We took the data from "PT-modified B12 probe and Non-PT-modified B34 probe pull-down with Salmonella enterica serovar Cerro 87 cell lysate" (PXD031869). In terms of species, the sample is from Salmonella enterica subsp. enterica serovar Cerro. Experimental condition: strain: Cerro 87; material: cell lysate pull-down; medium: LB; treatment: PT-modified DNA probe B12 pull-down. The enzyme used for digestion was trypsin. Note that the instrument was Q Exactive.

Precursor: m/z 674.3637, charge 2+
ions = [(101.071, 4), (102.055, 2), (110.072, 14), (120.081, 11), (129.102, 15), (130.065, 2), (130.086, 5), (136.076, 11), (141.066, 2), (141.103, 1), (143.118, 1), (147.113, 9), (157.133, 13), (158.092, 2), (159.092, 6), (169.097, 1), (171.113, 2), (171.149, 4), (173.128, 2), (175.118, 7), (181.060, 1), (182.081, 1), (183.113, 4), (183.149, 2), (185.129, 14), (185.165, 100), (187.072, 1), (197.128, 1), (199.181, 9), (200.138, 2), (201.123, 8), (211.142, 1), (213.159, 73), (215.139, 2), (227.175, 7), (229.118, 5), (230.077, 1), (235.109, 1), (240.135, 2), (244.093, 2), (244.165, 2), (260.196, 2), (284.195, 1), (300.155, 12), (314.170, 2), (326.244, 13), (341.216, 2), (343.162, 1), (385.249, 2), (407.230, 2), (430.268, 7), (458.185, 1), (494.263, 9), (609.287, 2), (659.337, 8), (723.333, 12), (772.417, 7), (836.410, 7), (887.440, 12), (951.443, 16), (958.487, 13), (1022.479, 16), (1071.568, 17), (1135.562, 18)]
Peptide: VILADINDSM[Oxidation]LK
Est. probability: 0.99
Formula: C58H102N14O20S; Intensity explained: 81%; Bonds covered: 10 of 11; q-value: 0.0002; Observed mass: 1346.713 Da; Residues the ladder does not order: V1-I2
Fragment annotation:
y1-H2O: 129.10
y1-NH3: 130.09
y1: 147.11
internal LA-CO: 157.13
internal LA: 185.13
a2: 185.17
internal AD: 187.07
internal IL-CO: 199.18
internal DI-CO: 201.12
b2: 213.16
internal IL: 227.18
internal DI: 229.12
internal ND: 230.08
y2: 260.20
internal LAD: 300.16
b3: 326.24
internal DIN: 343.16
y3: 407.23
y4-CH4SO: 430.27
internal DIND: 458.19
y4: 494.26
y5: 609.29
y6-CH4SO: 659.34
y6: 723.33
y7-CH4SO: 772.42
y7: 836.41
y8-CH4SO: 887.44
y8: 951.44
y9-CH4SO: 958.49
y9: 1022.48
y10-CH4SO: 1071.57
y10: 1135.56